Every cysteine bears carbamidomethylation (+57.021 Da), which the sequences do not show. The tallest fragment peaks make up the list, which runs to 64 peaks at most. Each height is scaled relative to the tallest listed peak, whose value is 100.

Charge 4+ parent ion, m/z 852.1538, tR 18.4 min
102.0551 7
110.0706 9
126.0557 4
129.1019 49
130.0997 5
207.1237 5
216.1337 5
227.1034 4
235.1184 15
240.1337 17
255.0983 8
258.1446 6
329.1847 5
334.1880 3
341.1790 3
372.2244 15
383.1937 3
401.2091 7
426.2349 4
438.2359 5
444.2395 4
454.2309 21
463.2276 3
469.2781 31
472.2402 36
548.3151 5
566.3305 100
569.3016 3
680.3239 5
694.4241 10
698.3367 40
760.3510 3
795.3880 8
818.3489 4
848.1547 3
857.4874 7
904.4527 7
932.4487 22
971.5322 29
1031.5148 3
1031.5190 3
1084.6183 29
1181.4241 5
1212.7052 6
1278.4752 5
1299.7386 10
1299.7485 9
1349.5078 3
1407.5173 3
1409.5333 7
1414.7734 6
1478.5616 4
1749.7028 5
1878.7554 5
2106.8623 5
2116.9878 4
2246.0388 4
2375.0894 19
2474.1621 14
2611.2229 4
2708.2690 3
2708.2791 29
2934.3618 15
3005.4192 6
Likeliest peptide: [+42.0106]-TEKAPEPHVEEDDDDELDSKLNYKPPPQK, near certain
Modifications: acetylation on the N-terminus
Chemical formula: C147H225N37O56
Theoretical neutral mass: 3404.5896 Da
Share of listed intensity explained: 82%
Cleavages seen: 20 of 28
Protein: Rho GDP-dissociation inhibitor 2 (ARHGDIB, P52566)
Position in protein: 2-30
Observed mass: 3404.586 Da
Residues the ladder does not order: T1-K3, P5-E6, P27-K29
Ion assignments: 372.2244 is y3; 469.2781 is y4; 566.3305 is y5; 694.4241 is y6; 857.4874 is y7; 971.5322 is y8; 1084.6183 is y9; 1212.7052 is y10; 1299.7386 is y11; 1414.7734 is y12; 2116.9878 is y18; 2246.0388 is y19; 2375.0894 is y20; 2474.1621 is y21; 2611.2229 is y22; 2708.2690 is y23; 2934.3618 is y25; 3005.4192 is y26; 472.2402 is b4; 698.3367 is b6; 795.3880 is b7; 932.4487 is b8; 1031.5148 is b9; 1749.7028 is b15; 1878.7554 is b16; 2106.8623 is b18; 129.1019 is y1-H2O; 258.1446 is y2-NH3; 255.0983 is b2-H2O; 383.1937 is b3-H2O; 454.2309 is b4-H2O; 680.3239 is b6-H2O; 904.4527 is a8; 207.1237 is int(PH-CO); 216.1337 is int(SK); 227.1034 is int(PE); 235.1184 is int(PH); 329.1847 is int(EKA); 334.1880 is int(PHV); 426.2349 is int(EKAP); 463.2276 is int(EPHV); 102.0551 is E immonium; 110.0706 is H immonium

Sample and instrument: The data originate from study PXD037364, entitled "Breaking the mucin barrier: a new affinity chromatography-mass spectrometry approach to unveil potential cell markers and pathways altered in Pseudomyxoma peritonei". Species in the dataset: Homo sapiens and Trypanosoma cruzi cruzi. Mucin homogenised, Con A then albumin/IgG depletion columns, acetone precipitation, EasyPep trypsin digestion; nanoLC on TripleTOF 6600+, pooled DDA runs for spectral library, samples by SWATH DIA. The proteins had been digested by trypsin. Measured on TripleTOF 6600.